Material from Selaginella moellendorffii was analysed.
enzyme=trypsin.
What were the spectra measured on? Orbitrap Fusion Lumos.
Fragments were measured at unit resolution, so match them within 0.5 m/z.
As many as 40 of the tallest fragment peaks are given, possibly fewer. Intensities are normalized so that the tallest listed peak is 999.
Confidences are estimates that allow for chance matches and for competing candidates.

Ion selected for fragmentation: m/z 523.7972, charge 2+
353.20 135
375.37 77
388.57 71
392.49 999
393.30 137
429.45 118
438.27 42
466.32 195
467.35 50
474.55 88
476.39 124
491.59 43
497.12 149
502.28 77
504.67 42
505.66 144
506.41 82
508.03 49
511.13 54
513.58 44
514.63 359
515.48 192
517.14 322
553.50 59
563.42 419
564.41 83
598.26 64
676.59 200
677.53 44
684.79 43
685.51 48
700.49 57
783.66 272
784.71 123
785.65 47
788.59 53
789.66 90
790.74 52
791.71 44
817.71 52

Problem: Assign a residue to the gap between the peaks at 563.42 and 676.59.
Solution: The separation is 113.17, consistent with leucine or isoleucine (L/I) at residue mass 113.08.

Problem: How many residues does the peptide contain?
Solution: A total of 9 residues.

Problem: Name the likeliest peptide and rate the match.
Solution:
  EQILSTSLR (prob. 0.99)

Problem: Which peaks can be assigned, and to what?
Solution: y3+ 375.37 | y4+ 476.39 | y5+ 563.42 | y6+ 676.59 | y7+ 789.66 | b3-H2O+ 353.20 | b4-H2O+ 466.32 | b5-H2O+ 553.50 | p-H2O++ 514.63 | y5+ isotope 564.41 | y6+ isotope 677.53 | y7+ isotope 790.74

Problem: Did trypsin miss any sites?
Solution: The peptide contains none.

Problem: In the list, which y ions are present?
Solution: y3, y4, y5, y6 and y7.